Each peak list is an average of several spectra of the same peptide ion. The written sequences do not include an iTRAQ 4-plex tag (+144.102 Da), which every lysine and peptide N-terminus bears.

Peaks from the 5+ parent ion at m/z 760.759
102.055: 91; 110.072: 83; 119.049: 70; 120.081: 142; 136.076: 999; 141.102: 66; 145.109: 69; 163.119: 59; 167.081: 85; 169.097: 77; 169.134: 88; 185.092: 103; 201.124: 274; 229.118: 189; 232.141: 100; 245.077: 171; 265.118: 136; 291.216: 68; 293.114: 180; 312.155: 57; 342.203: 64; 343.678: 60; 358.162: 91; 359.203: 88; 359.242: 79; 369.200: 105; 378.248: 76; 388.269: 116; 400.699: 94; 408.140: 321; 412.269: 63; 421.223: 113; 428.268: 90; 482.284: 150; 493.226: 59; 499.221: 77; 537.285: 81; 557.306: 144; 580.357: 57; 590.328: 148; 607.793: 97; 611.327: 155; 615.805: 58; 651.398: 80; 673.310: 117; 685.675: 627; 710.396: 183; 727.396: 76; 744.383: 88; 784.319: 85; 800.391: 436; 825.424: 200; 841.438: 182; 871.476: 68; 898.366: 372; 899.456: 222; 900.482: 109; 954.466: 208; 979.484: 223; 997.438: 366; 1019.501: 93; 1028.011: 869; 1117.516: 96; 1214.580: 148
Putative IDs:
- TLS[Phospho]EENVYEDILDPPMKENPYEDVELHGR	very likely
Modified residues: phosphorylation on S3
Source protein: DENN domain-containing protein 2A (Dennd2a, Q8C4S8)
Location: 356-384
Species: Mus musculus
Interpreted peaks:
| m/z | ion |
|---|---|
| 232.141 | y2 |
| 369.200 | y3 |
| 482.284 | y4 |
| 611.327 | y5 |
| 710.396 | y6 |
| 825.424 | y7 |
| 954.466 | y8 |
| 1214.580 | y10 |
| 607.793 | y10++ |
| 979.484 | y15++ |
| 1028.011 | y16++ |
| 685.675 | y16+++ |
| 359.242 | b2 |
| 784.319 | b5 |
| 898.366 | b6 |
| 997.438 | b7 |
| 1019.501 | y16-NH3++ |
| 428.268 | b3-H3PO4 |
| 557.306 | b4-H3PO4 |
| 800.391 | b6-H3PO4 |
| 899.456 | b7-H3PO4 |
| 201.124 | int DI-CO |
| 229.118 | int DI |
| 245.077 | int ED |
| 265.118 | int YE-CO |
| 293.114 | int YE |
| 342.203 | int DIL |
| 358.162 | int EDI |
| 408.140 | int YED |
| 727.396 | int PPMKE |
| 744.383 | int PMKEN |
| 841.438 | int PPMKEN |
| 102.055 | imm. E |
| 110.072 | imm. H |
| 136.076 | imm. Y |
| 145.109 | intact tag |

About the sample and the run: In terms of species, the sample is from Mus musculus. Note that fragmentation was by HCD.